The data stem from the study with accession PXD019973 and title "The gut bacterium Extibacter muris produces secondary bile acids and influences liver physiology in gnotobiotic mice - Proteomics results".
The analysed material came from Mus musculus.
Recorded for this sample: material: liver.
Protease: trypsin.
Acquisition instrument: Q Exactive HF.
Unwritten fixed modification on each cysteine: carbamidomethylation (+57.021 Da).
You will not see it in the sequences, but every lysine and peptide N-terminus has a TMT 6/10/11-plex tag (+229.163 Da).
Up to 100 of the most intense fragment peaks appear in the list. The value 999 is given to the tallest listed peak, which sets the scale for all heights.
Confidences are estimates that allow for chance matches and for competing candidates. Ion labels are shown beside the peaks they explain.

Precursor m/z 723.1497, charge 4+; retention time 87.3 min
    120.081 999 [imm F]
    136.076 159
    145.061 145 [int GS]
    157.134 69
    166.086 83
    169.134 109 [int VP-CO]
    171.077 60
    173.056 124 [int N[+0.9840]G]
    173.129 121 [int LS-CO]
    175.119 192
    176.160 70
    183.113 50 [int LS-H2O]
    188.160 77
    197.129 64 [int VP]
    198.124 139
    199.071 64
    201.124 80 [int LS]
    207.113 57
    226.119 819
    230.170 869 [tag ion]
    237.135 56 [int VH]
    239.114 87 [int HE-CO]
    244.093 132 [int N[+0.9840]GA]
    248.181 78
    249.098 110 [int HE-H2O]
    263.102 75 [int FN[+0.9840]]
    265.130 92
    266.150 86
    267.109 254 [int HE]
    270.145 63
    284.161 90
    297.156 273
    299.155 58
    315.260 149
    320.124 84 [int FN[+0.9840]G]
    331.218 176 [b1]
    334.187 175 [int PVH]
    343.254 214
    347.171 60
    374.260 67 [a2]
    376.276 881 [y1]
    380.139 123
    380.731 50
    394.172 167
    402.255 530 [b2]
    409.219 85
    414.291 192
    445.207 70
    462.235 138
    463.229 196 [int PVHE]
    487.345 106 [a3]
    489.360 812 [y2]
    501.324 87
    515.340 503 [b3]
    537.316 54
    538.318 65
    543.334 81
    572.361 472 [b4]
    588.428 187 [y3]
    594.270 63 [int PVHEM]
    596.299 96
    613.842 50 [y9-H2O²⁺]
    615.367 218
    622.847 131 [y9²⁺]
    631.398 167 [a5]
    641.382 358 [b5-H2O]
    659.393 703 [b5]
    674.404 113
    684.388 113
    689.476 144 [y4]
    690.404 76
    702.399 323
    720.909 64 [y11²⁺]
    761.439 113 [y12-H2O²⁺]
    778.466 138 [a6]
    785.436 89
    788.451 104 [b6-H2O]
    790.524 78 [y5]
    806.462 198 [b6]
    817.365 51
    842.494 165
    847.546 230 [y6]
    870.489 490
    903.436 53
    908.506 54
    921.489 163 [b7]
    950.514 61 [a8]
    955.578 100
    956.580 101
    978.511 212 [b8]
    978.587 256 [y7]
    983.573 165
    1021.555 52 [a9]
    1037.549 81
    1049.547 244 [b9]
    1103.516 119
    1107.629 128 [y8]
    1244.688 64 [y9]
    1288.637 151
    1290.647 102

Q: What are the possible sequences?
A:
1. TAIGSFN[+0.9840]GALSTVPVHEMGTTVIK, probability 0.99

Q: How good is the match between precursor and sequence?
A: The calculated m/z is 723.1504, so the error is -0.9 ppm.

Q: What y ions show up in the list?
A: y1, y2, y3, y4, y5, y6, y7, y8, y9 and y11.